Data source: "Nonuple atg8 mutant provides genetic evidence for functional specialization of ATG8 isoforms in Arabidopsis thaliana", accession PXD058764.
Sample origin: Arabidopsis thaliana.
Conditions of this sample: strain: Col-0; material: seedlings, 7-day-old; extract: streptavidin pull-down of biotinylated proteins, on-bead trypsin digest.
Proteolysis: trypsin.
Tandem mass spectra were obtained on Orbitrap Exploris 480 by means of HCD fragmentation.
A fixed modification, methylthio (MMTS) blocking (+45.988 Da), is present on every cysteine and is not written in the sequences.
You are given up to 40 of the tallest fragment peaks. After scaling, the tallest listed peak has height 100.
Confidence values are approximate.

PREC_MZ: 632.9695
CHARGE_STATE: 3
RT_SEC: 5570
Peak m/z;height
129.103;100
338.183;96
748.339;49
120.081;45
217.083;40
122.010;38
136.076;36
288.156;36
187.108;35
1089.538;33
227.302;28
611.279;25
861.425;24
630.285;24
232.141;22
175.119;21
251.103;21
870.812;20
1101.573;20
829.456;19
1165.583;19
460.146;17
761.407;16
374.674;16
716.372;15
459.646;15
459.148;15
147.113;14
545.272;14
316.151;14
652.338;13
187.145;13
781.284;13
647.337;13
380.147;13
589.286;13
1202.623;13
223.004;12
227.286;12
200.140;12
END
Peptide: TN(deam)VDYTIDLLHASDYR (98%)
Calculated mass: 1895.8901 Da
Share of listed intensity explained: 44%
Cleavages seen: 10 of 15
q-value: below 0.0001
Order not shown by the fragments: T1-N2, D4-Y5, D8-L9, A12-D14
Fragment assignments: {"y1": 175.119, "y2": 338.183, "y5": 611.279, "y6": 748.339, "y6 2+": 374.674, "y7": 861.425, "y9": 1089.538, "y9 2+": 545.272, "y10": 1202.623, "y11 2+": 652.338, "b2": 217.083, "b3": 316.151, "a3": 288.156, "int(DYT)": 380.147, "Imm-Y": 136.076}